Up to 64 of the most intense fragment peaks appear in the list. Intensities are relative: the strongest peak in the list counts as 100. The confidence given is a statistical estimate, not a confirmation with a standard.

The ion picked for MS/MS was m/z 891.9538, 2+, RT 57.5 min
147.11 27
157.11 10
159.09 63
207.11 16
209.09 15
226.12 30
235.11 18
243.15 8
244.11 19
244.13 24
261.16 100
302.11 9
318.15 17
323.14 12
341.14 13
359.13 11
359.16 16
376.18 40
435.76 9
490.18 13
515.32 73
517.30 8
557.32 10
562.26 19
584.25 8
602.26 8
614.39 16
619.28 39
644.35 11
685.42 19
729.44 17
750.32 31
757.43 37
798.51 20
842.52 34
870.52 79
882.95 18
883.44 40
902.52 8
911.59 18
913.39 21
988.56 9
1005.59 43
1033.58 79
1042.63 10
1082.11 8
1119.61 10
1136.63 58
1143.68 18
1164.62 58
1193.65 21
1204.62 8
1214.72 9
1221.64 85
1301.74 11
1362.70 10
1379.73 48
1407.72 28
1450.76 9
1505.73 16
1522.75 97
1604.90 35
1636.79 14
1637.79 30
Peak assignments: 147.11 [y1], 261.16 [y2], 376.18 [y3], 562.26 [y4], 619.28 [y5], 750.32 [y6], 913.39 [y7], 557.32 [b5], 644.35 [b6], 757.43 [b7], 870.52 [b8], 435.76 [b8++], 1033.58 [b9], 517.30 [b9++], 1164.62 [b10], 1221.64 [b11], 1407.72 [b12], 1522.75 [b13], 1636.79 [b14], 243.15 [y2-H2O], 244.13 [y2-NH3], 359.16 [y3-NH3], 602.26 [y5-NH3], 1204.62 [b11-NH3], 1505.73 [b13-NH3], 729.44 [a7], 842.52 [a8], 1005.59 [a9], 1136.63 [a10], 1193.65 [a11], 1379.73 [a12], 882.95 [precursor-H2O++], 883.44 [precursor-NH3++], 244.11 [int(GW)], 302.11 [int(WD)], 359.13 [int(GWD)], 490.18 [int(MGWD)], 159.09 [W immonium]
Candidate peptides:
#1 RPFGVSLLYMGWDNK (confidence 99%)
Modified residues: none; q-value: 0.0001; Source protein: Proteasome subunit alpha type-4 (Prosalpha3, P18053); Protein positions: 128-142; Species: Drosophila melanogaster; Order taken from the database: R1-V5
Apparently also in the isolation window: AYFTSATMIIAVPTGIK (2+, m/z 892.49): 235.11 [b2], 515.32 [y5], 614.39 [y6], 685.42 [y7], 798.51 [y8], 911.59 [y9], 1042.63 [y10], 1143.68 [y11], 1214.72 [y12], 1301.74 [y13]

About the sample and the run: Sample: Drosophila melanogaster. Recorded for this sample: material: ovary; genotype: transgenic Zucchini-TurboID; treatment: bait: Zucchini-TurboID; extract: streptavidin-enriched biotinylated peptides. Proteins were subjected to digestion with trypsin. Run on Orbitrap Eclipse, fragmented with HCD.